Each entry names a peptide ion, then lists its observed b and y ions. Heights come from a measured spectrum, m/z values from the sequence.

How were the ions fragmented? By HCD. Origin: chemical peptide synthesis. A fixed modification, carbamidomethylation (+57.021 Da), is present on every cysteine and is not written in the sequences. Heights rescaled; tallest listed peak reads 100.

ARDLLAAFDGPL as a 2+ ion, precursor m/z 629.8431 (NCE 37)
BEGIN PEAKS
- [229.15, 100] [y2]
- [973.51, 37] [b9]
- [711.41, 35] [b7]
- [1030.53, 34] [b10]
- [1031.54, 25] [y10]
- [640.38, 24] [b6]
- [286.18, 19] [y3]
- [569.34, 13] [b5]
- [858.48, 10] [b8]
- [343.17, 8] [b3]
- [456.26, 6] [b4]
- [228.15, 2] [b2]
- [356.21, 2] [b7(2+)]
- [401.20, 2] [y4]
- [548.27, 1] [y5]
END PEAKS

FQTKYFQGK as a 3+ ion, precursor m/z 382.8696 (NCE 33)
BEGIN PEAKS
- [642.32, 100] [y5]
- [204.13, 91] [y2]
- [479.26, 81] [y4]
- [147.11, 47] [y1]
- [332.19, 46] [y3]
- [276.13, 40] [b2]
- [436.24, 20] [y7(2+)]
- [385.71, 19] [y6(2+)]
- [770.42, 18] [y6]
- [668.34, 11] [b5]
- [871.47, 11] [y7]
- [240.13, 5] [y4(2+)]
- [321.67, 2] [y5(2+)]
- [500.27, 2] [y8(2+)]
END PEAKS

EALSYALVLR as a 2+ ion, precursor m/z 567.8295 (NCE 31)
BEGIN PEAKS
- [821.49, 100] [y7]
- [571.39, 73] [y5]
- [734.46, 60] [y6]
- [201.09, 36] [b2]
- [500.36, 35] [y4]
- [934.57, 29] [y8]
- [387.27, 21] [y3]
- [288.20, 14] [y2]
- [175.12, 11] [y1]
- [314.17, 6] [b3]
- [367.73, 3] [y6(2+)]
- [1005.61, 3] [y9]
- [401.20, 2] [b4]
END PEAKS

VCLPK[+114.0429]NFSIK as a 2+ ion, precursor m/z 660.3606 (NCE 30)
BEGIN PEAKS
- [947.53, 100] [y7]
- [260.11, 59] [b2]
- [1060.61, 40] [y8]
- [474.27, 37] [y7(2+)]
- [530.81, 23] [y8(2+)]
- [147.11, 14] [y1]
- [260.20, 13] [y2]
- [373.19, 10] [b3]
- [610.83, 9] [y9(2+)]
- [608.34, 7] [y5]
- [850.48, 5] [y6]
- [347.23, 4] [y3]
- [494.30, 3] [y4]
- [1220.65, 2] [y9]
END PEAKS

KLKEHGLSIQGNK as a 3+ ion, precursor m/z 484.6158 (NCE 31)
BEGIN PEAKS
- [662.37, 100] [y12(2+)]
- [646.35, 78] [y6]
- [605.83, 65] [y11(2+)]
- [403.75, 33] [b7(2+)]
- [816.46, 33] [y8]
- [446.24, 29] [y4]
- [559.32, 28] [y5]
- [318.18, 25] [y3]
- [147.11, 22] [y1]
- [477.26, 22] [y9(2+)]
- [447.26, 21] [b8(2+)]
- [503.81, 18] [b9(2+)]
- [653.37, 16] [b12(2+)]
- [759.44, 16] [y7]
- [347.21, 14] [b6(2+)]
- [567.84, 14] [b10(2+)]
- [318.70, 13] [b5(2+)]
- [261.16, 12] [y2]
- [596.35, 11] [b11(2+)]
- [242.19, 8] [b2]
- [541.78, 8] [y10(2+)]
- [636.38, 8] [b5]
- [953.52, 8] [y9]
- [693.40, 5] [b6]
- [1082.56, 5] [y10]
- [131.08, 4] [y2(2+)]
- [806.49, 4] [b7]
- [370.28, 2] [b3]
- [323.68, 1] [y6(2+)]
- [380.22, 1] [y7(2+)]
- [499.32, 1] [b4]
END PEAKS

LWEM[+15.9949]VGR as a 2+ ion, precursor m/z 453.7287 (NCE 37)
BEGIN PEAKS
- [607.29, 100] [y5]
- [478.24, 38] [y4]
- [175.12, 30] [y1]
- [331.21, 27] [y3]
- [793.37, 27] [y6]
- [232.14, 24] [y2]
- [300.17, 24] [b2]
END PEAKS

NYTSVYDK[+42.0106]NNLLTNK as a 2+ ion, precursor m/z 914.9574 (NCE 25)
BEGIN PEAKS
- [1264.65, 100] [y10]
- [278.11, 42] [b2]
- [362.20, 41] [y3]
- [1101.59, 40] [y9]
- [1450.75, 38] [y12]
- [1551.80, 24] [y13]
- [475.29, 23] [y4]
- [1363.72, 20] [y11]
- [986.56, 18] [y8]
- [379.16, 17] [b3]
- [816.46, 17] [y7]
- [776.40, 16] [y13(2+)]
- [261.16, 15] [y2]
- [702.41, 9] [y6]
- [565.26, 8] [b5]
- [632.83, 7] [y10(2+)]
- [1354.63, 7] [b11]
- [588.37, 6] [y5]
- [147.11, 5] [y1]
- [466.19, 5] [b4]
- [1467.71, 5] [b12]
- [682.36, 4] [y11(2+)]
- [728.33, 4] [b6]
- [725.88, 3] [y12(2+)]
- [857.94, 3] [y14(2+)]
- [1013.46, 3] [b8]
- [843.35, 2] [b7]
- [1241.54, 2] [b10]
- [1568.76, 2] [b13]
- [1127.50, 1] [b9]
END PEAKS

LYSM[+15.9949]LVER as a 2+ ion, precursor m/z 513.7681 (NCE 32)
BEGIN PEAKS
- [750.38, 100] [y6]
- [516.31, 25] [y4]
- [913.44, 25] [y7]
- [277.15, 13] [b2]
- [403.23, 12] [y3]
- [663.35, 11] [y5]
- [175.12, 10] [y1]
- [304.16, 8] [y2]
- [375.69, 6] [y6(2+)]
- [457.23, 5] [y7(2+)]
- [364.19, 4] [b3]
END PEAKS